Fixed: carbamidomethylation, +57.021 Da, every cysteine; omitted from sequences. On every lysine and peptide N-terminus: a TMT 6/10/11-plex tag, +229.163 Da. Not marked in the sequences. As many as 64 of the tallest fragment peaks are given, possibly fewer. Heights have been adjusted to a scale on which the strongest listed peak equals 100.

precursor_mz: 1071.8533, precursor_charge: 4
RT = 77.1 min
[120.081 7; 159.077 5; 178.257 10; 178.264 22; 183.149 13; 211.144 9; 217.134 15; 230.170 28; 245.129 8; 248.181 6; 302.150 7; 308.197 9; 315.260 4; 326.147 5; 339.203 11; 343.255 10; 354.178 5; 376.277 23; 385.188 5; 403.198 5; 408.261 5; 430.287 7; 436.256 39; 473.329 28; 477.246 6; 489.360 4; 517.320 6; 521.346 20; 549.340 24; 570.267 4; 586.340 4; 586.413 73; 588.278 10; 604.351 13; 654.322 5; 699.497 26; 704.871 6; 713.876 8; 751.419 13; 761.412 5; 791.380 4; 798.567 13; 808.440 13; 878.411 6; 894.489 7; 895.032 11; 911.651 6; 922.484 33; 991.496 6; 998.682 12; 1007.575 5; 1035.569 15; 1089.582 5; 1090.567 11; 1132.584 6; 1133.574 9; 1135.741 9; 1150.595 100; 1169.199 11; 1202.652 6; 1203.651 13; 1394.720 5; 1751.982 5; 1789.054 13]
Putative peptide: LSSSFGNLDPFGTGQPLPPLQIPQQTAQHSIVLPLK (confidence 99%)
Calculated mass: 4283.3724 Da
Cleavages seen: 20 of 35
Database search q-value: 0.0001
Peaks accounted for: imm(F) 120.081, internal GT 159.077, internal PL-CO 183.149, internal PL 211.144, internal PF-CO 217.134, cleaved tag 230.170, internal PF 245.129, internal PFG 302.150, internal PLP 308.197, a1 315.260, internal QPL 339.203, b1 343.255, internal PQQ 354.178, y1 376.277, internal PFGT 403.198, b2 430.287, internal QPLP 436.256, y2 489.360, b3 517.320, internal PPLQI 549.340, b4-H2O 586.340, y3 586.413, internal PFGTGQ 588.278, b4 604.351, internal PQQTAQ 654.322, y4 699.497, b5 751.419, y5 798.567, b6 808.440, a7 894.489, y14^2 895.032, y6 911.651, b7 922.484, y7 998.682, a8 1007.575, b8 1035.569, b9-H2O 1132.584, b9-NH3 1133.574, y8 1135.741, b9 1150.595, y19^2 1169.199, b11 1394.720, y14 1789.054

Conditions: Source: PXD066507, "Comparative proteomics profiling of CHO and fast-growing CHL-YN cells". Origin (species): Cricetulus griseus. Experimental condition: tmt channels: CHO-K1-IgG cells, CHL-YN-IgG cells, lung tissue (triplicates); fraction: 24. The protein sample was treated with trypsin for digestion. The fragmentation method was HCD, and the measurements were made on Orbitrap Fusion Lumos.